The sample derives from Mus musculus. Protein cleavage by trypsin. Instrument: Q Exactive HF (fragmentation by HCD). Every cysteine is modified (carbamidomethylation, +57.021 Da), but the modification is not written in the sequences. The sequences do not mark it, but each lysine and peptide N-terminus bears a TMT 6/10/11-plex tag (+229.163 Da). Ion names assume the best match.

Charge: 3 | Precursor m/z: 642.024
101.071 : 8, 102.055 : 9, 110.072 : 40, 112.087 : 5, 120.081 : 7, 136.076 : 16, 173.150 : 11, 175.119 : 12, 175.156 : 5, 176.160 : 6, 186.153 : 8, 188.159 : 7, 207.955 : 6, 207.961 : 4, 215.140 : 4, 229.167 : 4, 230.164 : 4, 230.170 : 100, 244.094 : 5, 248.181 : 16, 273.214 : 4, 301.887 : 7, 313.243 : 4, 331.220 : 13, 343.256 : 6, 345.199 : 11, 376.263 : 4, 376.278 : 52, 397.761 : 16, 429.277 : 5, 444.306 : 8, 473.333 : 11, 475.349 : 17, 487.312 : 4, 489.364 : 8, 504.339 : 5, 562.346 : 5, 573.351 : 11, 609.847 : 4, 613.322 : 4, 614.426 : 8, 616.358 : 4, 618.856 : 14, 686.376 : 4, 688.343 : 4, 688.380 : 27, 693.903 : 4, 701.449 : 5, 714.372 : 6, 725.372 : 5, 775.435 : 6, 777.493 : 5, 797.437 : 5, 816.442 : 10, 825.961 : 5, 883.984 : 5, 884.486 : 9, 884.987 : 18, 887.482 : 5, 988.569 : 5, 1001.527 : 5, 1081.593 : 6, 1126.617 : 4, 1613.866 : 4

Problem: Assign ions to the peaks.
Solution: 376.278: y1 +K, 475.349: y2 +V, 397.761: y4²⁺ +YR, 618.856: y8²⁺, 797.437: y11²⁺ +LED, 331.220: b1 +T, 444.306: b2 +L, 573.351: b3 +E, 688.380: b4 +D, 816.442: b5 +Q, 887.482: b6 +A, 1001.527: b7 +N, 725.372: b10²⁺ +EYR, 614.426: y3-NH3, 777.493: y4-NH3, 609.847: y8-H2O²⁺, 101.071: Q immonium, 102.055: E immonium, 112.087: R-NH3 immonium, 136.076: Y immonium

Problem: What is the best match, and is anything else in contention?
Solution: TLEDQANEYRVK
Confidence: 99%

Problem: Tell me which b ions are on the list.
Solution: b1, b2, b3, b4, b5, b6, b7 and b10.